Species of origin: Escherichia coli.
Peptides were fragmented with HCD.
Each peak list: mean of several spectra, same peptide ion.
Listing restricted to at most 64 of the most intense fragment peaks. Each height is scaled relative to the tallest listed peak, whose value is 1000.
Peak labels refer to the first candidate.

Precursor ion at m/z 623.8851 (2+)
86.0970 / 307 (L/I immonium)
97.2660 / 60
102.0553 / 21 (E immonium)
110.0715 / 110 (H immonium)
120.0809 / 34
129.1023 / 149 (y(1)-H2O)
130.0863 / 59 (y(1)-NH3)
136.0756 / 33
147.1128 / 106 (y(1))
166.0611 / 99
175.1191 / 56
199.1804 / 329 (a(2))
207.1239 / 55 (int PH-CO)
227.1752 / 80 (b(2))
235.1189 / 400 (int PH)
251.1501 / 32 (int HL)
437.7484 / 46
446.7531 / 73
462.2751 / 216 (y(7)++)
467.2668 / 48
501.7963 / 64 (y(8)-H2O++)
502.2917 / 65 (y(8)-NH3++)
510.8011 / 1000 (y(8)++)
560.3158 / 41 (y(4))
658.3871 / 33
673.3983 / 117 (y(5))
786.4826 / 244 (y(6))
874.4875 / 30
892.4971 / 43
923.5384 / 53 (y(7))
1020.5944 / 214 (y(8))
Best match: IIPHLIRQEK (prob. 99%)
Chemical formula: C57H99N17O14 | Taxon: Escherichia coli